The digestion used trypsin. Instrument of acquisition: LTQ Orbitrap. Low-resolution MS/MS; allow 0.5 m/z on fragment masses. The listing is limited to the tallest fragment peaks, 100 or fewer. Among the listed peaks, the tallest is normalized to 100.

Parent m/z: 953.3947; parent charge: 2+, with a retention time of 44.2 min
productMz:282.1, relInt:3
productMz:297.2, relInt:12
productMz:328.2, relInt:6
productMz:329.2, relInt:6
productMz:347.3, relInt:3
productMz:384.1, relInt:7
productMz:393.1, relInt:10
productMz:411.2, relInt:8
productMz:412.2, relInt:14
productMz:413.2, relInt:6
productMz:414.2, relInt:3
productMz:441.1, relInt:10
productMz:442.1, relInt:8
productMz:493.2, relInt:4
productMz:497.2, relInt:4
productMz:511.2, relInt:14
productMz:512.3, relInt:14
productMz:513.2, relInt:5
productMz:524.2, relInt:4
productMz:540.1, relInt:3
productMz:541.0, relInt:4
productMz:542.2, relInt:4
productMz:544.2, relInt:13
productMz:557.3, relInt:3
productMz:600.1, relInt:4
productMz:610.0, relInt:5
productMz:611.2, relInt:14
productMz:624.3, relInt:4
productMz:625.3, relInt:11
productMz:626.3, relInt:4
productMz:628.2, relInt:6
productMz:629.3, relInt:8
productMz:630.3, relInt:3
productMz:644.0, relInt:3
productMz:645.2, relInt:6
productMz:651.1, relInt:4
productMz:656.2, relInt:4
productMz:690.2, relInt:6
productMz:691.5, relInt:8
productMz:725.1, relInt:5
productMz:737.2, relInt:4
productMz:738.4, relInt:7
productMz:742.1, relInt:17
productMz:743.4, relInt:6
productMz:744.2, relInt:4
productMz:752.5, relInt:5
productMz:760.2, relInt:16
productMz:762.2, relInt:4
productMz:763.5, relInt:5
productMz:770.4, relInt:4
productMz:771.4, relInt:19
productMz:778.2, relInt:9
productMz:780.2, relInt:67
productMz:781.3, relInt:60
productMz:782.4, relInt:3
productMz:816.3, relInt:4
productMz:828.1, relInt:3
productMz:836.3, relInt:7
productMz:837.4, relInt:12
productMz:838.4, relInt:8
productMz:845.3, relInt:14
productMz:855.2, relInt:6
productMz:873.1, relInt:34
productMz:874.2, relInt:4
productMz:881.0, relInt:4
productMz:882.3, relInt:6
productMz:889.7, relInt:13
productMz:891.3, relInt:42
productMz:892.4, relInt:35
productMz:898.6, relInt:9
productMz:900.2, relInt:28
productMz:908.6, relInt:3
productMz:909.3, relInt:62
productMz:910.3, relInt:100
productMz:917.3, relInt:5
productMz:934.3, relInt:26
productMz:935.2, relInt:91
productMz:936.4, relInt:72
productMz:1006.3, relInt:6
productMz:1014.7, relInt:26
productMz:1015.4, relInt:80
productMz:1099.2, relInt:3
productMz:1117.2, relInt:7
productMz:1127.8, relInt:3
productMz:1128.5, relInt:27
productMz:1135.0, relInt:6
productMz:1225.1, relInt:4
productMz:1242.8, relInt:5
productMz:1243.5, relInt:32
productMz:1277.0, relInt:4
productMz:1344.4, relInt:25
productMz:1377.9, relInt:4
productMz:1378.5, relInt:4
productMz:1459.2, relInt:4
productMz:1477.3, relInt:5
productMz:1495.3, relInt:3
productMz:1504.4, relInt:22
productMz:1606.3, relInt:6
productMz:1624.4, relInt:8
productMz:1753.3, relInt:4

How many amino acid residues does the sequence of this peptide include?
16 residues long.

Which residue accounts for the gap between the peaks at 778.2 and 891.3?
The spacing comes out at 113.1. That corresponds to leucine or isoleucine (L/I), residue mass 113.1.

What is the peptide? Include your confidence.
1. ESGQC(cam)TDIDEC(cam)SLEEK(+6) - 99%

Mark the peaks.
282.1: y2
384.1: b4-H2O
393.1: y3-H2O
411.2: y3
524.2: y4
544.2: b5-H2O
611.2: y5
645.2: b6-H2O
760.2: b7-H2O
771.4: y6
778.2: b7
845.3: y14²⁺
882.3: y7-H2O
891.3: b8
900.2: y7
1006.3: b9
1015.4: y8
1128.5: y9
1243.5: y10
1344.4: y11
1504.4: y12
1624.4: b14

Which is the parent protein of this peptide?
Protein disulfide isomerase Creld2 (Creld2, Q9CYA0), residues 282 to 297.

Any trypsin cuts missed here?
Missed sites: 0.

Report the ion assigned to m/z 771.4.
The peak at m/z 771.4 is the ion y6, which here means the last 6 residues (CSLEEK), charge 1+.